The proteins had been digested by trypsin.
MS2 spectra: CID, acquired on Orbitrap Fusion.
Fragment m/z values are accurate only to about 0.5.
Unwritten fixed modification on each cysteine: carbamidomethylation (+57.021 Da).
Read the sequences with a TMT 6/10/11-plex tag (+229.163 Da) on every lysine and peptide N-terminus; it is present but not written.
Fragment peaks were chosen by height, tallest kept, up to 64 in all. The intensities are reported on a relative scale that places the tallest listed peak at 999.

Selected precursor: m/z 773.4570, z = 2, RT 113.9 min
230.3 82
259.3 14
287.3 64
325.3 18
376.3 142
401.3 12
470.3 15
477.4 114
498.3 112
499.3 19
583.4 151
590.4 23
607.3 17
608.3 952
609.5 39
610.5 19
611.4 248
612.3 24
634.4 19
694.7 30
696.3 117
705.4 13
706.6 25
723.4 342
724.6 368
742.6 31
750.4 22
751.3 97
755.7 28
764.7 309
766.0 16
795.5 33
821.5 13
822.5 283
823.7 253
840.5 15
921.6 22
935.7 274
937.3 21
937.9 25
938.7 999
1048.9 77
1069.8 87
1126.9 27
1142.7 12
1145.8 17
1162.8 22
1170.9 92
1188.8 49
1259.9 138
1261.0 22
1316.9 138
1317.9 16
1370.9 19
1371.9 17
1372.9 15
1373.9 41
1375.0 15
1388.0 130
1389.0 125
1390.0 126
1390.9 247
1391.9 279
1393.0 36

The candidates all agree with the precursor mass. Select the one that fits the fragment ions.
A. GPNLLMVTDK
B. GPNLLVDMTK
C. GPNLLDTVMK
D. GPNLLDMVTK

Answer: B, GPNLLVDMTK. The matched b and y ions number 11 for A, 17 for B, 11 for C and 13 for D.

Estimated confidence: 0.99
What each peak is: 287.3 [b1], 376.3 [y1], 477.4 [y2], 498.3 [b3], 499.3 [b3 M+1], 583.4 [a4], 590.4 [y3-H2O], 608.3 [y3], 609.5 [y3 M+1], 611.4 [b4], 612.3 [b4 M+1], 706.6 [b5-H2O], 723.4 [y4], 724.6 [b5], 764.7 [precursor-H2O++], 795.5 [a6], 822.5 [y5], 921.6 [b7-NH3], 935.7 [y6], 938.7 [b7], 1048.9 [y7], 1069.8 [b8], 1162.8 [y8], 1170.9 [b9], 1259.9 [y9], 1261.0 [y9 M+1]